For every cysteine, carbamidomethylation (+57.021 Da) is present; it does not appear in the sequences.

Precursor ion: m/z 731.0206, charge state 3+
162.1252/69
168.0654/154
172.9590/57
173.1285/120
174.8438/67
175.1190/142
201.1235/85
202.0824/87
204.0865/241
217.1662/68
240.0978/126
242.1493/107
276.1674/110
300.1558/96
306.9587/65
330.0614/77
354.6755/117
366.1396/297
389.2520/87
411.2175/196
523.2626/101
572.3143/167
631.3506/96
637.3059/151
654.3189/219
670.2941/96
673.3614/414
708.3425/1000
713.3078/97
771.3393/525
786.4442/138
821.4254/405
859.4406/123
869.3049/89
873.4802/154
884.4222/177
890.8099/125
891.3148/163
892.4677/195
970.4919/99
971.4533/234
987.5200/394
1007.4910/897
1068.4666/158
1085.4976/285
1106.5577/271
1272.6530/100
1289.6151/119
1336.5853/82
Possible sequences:
1. HGSLQGGAIADVNSITNS(ph)LTR (prob. 98%)
Modifications: phosphorylation on S18 | Molecular formula: C87H148N29O35P | Calculated mass: 2190.0430 Da | Precursor error: -1.4 ppm
Ion assignments:
162.1252/69 <none>
168.0654/154 <none>
172.9590/57 <none>
173.1285/120 <int. SL-CO>
174.8438/67 <none>
175.1190/142 <y1>
201.1235/85 <int. SL>
202.0824/87 <int. NS>
204.0865/241 <none>
217.1662/68 <none>
240.0978/126 <none>
242.1493/107 <int. LQ>
276.1674/110 <y2>
300.1558/96 <int. IAD>
306.9587/65 <none>
330.0614/77 <none>
354.6755/117 <b8(2+)>
366.1396/297 <none>
389.2520/87 <y3>
411.2175/196 <b9(2+)>
523.2626/101 <b5>
572.3143/167 <y5-H3PO4>
631.3506/96 <none>
637.3059/151 <b7>
654.3189/219 <b14(2+)>
670.2941/96 <y5>
673.3614/414 <y6-H3PO4>
708.3425/1000 <b8>
713.3078/97 <none>
771.3393/525 <y6>
786.4442/138 <y7-H3PO4>
821.4254/405 <b9>
859.4406/123 <none>
869.3049/89 <none>
873.4802/154 <y8-H3PO4>
884.4222/177 <y7>
890.8099/125 <none>
891.3148/163 <none>
892.4677/195 <b10>
970.4919/99 <none>
971.4533/234 <y8>
987.5200/394 <y9-H3PO4>
1007.4910/897 <b11>
1068.4666/158 <y9-NH3>
1085.4976/285 <y9>
1106.5577/271 <b12>
1272.6530/100 <y12-H3PO4>
1289.6151/119 <b14-H2O>
1336.5853/82 <none>

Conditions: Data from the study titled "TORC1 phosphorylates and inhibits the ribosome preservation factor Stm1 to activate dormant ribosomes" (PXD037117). Species listed for the study: Saccharomyces cerevisiae and Homo sapiens. The measurements were made on Orbitrap Fusion Lumos.